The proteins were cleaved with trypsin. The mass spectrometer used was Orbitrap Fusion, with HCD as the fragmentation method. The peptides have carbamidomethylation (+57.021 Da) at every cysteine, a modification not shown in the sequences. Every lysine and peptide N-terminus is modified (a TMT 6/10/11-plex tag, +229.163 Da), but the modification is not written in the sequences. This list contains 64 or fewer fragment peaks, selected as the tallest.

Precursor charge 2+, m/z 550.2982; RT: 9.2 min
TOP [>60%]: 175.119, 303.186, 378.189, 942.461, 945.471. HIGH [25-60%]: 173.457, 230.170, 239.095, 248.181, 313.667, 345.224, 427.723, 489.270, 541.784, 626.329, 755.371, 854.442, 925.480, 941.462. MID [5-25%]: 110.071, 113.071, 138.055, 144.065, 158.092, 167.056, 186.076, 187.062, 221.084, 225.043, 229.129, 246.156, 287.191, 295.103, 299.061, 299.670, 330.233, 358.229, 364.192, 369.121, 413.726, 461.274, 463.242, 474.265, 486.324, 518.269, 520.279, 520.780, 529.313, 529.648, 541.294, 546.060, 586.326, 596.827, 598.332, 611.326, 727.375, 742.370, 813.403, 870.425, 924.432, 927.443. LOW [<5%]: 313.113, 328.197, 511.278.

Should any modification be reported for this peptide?
The answer is no.

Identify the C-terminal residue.
Arginine, R.

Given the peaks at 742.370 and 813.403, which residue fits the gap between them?
The step is 71.033; alanine (A) has residue mass 71.037 and matches it.

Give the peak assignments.
y1 175.119; y2 246.156; y3 345.224; y4 474.265; y5 611.326; y6 742.370; y7 813.403; b1 287.191; b2 358.229; b3 489.270; b4 626.329; b4²⁺ 313.667; b5 755.371; b5²⁺ 378.189; b6 854.442; b6²⁺ 427.723; b7 925.480; b7²⁺ 463.242; y1-NH3 158.092; y2-NH3 229.129; y3-NH3 328.197; a2 330.233; a3 461.274; a4 598.332; a5 727.375; precursor-H2O²⁺ 541.294; precursor-NH3²⁺ 541.784; imm(H) 110.071; cleaved tag 230.170

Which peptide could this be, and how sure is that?
GAMHEVAR (0.99)

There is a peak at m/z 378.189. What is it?
That's b5²⁺ at m/z 378.189, in other words the first 5 residues (GAMHE), charge 2+.